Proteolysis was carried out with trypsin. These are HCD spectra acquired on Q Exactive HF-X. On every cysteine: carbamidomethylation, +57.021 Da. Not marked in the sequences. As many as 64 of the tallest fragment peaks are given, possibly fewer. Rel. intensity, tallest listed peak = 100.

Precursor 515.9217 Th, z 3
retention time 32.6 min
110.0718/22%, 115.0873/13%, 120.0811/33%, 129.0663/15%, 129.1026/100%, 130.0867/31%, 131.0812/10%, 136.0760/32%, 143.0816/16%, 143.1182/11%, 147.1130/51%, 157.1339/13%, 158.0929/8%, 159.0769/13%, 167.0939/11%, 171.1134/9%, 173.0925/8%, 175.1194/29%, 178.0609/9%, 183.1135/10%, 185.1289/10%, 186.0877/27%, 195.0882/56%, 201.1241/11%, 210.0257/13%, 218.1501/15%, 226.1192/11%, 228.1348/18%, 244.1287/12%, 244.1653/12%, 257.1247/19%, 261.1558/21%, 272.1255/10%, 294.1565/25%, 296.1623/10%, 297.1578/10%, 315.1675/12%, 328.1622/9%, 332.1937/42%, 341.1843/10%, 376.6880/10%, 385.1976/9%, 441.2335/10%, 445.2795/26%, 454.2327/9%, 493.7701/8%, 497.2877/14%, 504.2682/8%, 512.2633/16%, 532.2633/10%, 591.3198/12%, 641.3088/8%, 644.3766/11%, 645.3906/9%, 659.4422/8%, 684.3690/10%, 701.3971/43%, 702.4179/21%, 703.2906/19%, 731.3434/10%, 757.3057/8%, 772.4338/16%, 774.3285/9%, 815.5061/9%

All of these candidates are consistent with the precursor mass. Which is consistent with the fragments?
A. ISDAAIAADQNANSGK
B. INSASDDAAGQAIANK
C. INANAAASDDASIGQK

B: INSASDDAAGQAIANK. Matches among the b and y ions: 2 for A, 12 for B and 4 for C.

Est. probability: 0.99
Labelled peaks: 129.1026 is y1-18, 130.0867 is y1-17, 131.0812 is y2^2+, 147.1130 is y1, 228.1348 is b2, 244.1287 is y2-17, 257.1247 is int AGQ, 261.1558 is y2, 297.1578 is b3-18, 315.1675 is b3, 328.1622 is int AAGQ, 332.1937 is y3, 445.2795 is y4, 644.3766 is y6, 684.3690 is y7-17, 701.3971 is y7, 703.2906 is b7, 757.3057 is b8-17, 772.4338 is y8, 774.3285 is b8